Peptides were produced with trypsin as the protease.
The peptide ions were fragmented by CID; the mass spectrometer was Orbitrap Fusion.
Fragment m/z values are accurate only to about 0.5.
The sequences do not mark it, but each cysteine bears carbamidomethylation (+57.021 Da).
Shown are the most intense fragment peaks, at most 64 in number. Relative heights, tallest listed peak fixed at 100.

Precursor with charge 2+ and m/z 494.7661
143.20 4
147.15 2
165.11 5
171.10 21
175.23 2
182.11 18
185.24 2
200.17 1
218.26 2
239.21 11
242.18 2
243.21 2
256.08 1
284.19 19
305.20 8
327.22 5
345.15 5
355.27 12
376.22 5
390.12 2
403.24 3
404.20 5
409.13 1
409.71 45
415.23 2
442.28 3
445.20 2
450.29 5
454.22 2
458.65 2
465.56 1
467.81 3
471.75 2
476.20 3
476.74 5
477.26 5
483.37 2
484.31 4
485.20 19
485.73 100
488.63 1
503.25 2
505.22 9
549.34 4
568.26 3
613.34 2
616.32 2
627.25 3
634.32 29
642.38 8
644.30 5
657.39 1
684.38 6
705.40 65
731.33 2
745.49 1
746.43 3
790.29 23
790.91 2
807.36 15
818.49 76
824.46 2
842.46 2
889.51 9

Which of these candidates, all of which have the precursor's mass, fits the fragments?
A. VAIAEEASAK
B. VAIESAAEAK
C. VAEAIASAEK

Choice A (VAIAEEASAK). b and y ions matched: 18 for A, 11 for B and 11 for C.

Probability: 99%
Fragment ions:
143.20  a2
147.15  y1
171.10  b2
218.26  y2
284.19  b3
305.20  y3
327.22  a4
355.27  b4
376.22  y4
409.71  y8^2+
484.31  b5
485.73  precursor-H2O^2+
505.22  y5
613.34  b6
616.32  y6-H2O
634.32  y6
684.38  b7
705.40  y7
818.49  y8
824.46  b9-H2O
842.46  b9
889.51  y9